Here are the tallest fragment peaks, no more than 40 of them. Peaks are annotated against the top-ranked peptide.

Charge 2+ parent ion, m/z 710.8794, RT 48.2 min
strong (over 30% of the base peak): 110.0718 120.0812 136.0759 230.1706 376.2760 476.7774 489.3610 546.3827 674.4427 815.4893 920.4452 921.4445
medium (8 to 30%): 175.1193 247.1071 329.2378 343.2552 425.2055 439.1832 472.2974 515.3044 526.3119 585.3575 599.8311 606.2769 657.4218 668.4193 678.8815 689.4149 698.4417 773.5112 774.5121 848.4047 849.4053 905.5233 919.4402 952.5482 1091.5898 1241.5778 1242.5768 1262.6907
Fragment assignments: 606.2769 [y5], 343.2552 [b1], 472.2974 [b2], 668.4193 [b4], 815.4893 [b5], 952.5482 [b6], 476.7774 [b6++], 526.3119 [b7++], 599.8311 [b8++], 678.8815 [parent-CH4SO++], 110.0718 [Imm-H], 120.0812 [Imm-F], 230.1706 [whole tag]
Peptide candidates:
- [TMT6plex]-IEPVFHVM[Oxidation]GF [99%]
Mods: a TMT 6/10/11-plex tag on the N-terminus and oxidation on M8
Molecular formula: C65[13C]4H102N13[15N]O16S
Bonds covered: 7 of 9
Source protein: Nodal modulator 1 (Nomo1, D3ZSA9)
Position in protein: 312-321
Organism: Rattus norvegicus
Precursor neutral mass: 1419.744 Da
Stretches of unproven order: P3-V4, G9-F10

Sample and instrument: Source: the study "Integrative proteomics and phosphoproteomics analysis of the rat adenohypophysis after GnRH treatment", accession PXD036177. The sample material stems from Rattus norvegicus. Sample details: material: adenohypophysis; multiplexed conditions: negative control and GnRH (gonadorelin) treated. Digest: trypsin. The peptide ions were fragmented by HCD; the mass spectrometer was Q Exactive HF.